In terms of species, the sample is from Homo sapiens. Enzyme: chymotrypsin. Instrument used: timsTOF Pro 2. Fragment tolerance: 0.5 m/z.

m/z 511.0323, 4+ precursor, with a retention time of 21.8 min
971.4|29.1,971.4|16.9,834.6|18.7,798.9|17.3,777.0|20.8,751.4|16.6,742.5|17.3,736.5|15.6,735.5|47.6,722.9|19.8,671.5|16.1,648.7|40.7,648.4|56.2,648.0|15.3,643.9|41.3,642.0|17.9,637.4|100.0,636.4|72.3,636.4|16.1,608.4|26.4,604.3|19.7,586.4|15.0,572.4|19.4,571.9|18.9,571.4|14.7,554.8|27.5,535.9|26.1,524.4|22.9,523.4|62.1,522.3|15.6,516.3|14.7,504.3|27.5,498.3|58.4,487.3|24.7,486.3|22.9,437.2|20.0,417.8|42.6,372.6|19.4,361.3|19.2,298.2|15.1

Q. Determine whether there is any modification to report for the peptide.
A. The answer is no.

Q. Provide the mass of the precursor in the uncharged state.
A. The expression (m/z − 1.00728) × 4 evaluates to 2040.100 Da.

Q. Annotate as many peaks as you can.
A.
498.3,y4+
971.4,y9+
486.3,y9++
554.8,y10++
604.3,y11++
648.4,y18+++
523.4,b5+
636.4,b6+
735.5,b7+
834.6,b8+
417.8,b8++
535.9,b10++
571.4,b11++
608.4,a6+
524.4,b5+ isotope
736.5,b7+ isotope

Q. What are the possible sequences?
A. VLRPGLVVVHAEDGTTSKY [near certain, 99%]

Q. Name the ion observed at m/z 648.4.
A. Peak m/z 648.4 -> y18+++: the last 18 residues (LRPGLVVVHAEDGTTSKY), charge 3+.